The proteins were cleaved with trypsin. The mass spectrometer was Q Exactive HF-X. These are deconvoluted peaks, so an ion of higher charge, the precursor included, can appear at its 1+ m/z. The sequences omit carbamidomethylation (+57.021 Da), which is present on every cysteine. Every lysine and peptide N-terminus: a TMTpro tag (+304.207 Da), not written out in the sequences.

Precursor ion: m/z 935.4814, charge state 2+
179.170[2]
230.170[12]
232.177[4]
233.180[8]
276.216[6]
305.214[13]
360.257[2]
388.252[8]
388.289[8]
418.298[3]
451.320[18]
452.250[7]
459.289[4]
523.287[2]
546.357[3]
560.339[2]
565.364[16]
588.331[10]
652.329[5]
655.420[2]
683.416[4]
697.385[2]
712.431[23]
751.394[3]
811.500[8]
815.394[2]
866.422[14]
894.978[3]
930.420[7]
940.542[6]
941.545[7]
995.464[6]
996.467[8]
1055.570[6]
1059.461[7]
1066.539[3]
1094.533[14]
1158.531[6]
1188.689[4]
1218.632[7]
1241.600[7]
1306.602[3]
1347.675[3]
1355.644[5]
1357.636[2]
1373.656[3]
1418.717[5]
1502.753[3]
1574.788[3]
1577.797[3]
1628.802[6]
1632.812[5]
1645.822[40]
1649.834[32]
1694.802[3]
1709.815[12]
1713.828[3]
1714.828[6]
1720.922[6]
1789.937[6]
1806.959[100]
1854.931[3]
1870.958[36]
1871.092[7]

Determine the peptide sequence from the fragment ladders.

At charge 2+, a precursor m/z of 935.4814 gives a neutral mass of 1868.948 Da.

In the y series, reading runs from the C-terminus and begins at water plus a proton (19.018):
y1 451.320: +432.302 = K(+304.21)
y2 565.364: +114.044 = N
y3 712.431: +147.067 = F
y4 811.500: +99.069 = V
y5 940.542: +129.042 = E
y6 1055.570: +115.028 = D
y7 1218.632: +163.062 = Y
y8 1347.675: +129.043 = E
y9 1418.717: +71.042 = A
Whole peptide (MH+) minus the last y ion: 451.24 = M(+15.99) with the terminal +304.21

Start at 1.007 (a proton) and follow the b series from the N-terminus:
b1 452.250: +451.243 = M(+15.99) with the terminal +304.21
b2 523.287: +71.037 = A
b3 652.329: +129.042 = E
b4 815.394: +163.065 = Y
b5 930.420: +115.026 = D
b6 1059.461: +129.041 = E
b7 1158.531: +99.070 = V
From the last b ion to the whole peptide (MH+, less water): 693.41 = an unassigned stretch

Spectrum assigned to M(ox)AEYDEVFNK (calc. 1868.948 Da).

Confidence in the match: 99%
Matched peaks:
y3+	712.431
y1+	451.320
y2+	565.364
b5-CH4SO+	866.422
b7-CH4SO+	1094.533
intact tag	305.214
b3-CH4SO+	588.331
y4+	811.500
b8-CH4SO+	1241.600
b6+	1059.461
b5+	930.420
y7+	1218.632
b1+	452.250
b6-CH4SO+	995.464
y6+	1055.570
b7+	1158.531
y5+	940.542
b3+	652.329
b9-CH4SO+	1355.644
y9+	1418.717
b2-CH4SO+	459.289
b4-CH4SO+	751.394
y8+	1347.675
b2+	523.287
b4+	815.394